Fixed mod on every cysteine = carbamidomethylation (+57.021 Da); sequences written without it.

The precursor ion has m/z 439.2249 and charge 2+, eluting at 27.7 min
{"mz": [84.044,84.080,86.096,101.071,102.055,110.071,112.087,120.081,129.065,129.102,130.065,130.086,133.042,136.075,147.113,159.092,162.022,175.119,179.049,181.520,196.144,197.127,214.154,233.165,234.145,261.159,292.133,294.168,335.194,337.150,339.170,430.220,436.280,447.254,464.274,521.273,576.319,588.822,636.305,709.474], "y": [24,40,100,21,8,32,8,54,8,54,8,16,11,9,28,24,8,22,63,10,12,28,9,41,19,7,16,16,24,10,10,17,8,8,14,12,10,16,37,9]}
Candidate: QLDWTSK (0.99)
Mods: none; Precursor mass error: +1.3 ppm; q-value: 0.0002; Protein match: non-specific serine/threonine protein kinase (TGME49_235750, A0A125YXB2); Position in protein: 249-255; Precursor neutral mass: 876.435 Da
Labelled peaks:
86.096 → imm(L/I)
129.102 → y1-H2O+
84.080 → imm(K-NH3)
636.305 → y5+
147.113 → y1+
335.194 → y3+
84.044 → imm(Q-NH3)
159.092 → imm(W)
101.071 → a1+
234.145 → y2+
430.220 → parent-H2O++
130.086 → y1-NH3+
521.273 → y4+
339.170 → b3-H2O+
214.154 → a2+

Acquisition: Taxon: Toxoplasma gondii ME49. Recorded for this sample: strain: ME49; extract: in-gel tryptic digest. Enzyme: trypsin. Acquisition instrument: Orbitrap Eclipse.